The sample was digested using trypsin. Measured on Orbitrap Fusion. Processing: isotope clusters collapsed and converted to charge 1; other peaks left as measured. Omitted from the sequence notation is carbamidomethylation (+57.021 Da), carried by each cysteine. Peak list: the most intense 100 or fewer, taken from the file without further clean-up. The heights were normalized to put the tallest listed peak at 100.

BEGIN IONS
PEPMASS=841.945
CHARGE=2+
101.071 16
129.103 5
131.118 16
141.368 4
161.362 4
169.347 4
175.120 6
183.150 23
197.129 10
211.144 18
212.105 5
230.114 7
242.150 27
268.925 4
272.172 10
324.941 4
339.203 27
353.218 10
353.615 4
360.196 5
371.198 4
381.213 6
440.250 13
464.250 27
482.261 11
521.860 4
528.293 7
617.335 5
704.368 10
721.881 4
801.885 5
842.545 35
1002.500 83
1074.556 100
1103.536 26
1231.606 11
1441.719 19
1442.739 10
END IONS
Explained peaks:
m/z 1002.50: y9
m/z 339.20: b3
m/z 242.15: b2
m/z 101.07: Imm-Q
m/z 440.25: internal PLQT
m/z 1231.61: y11
m/z 272.17: y2
m/z 528.29: y5
m/z 175.12: y1
Proposed peptides:
* IQPLQTPTFEAANPR | secure, 99%
Modifications: none
Theoretical neutral mass: 1681.8788 Da
Share of listed intensity explained: 34%
Neutral mass: 1681.875 Da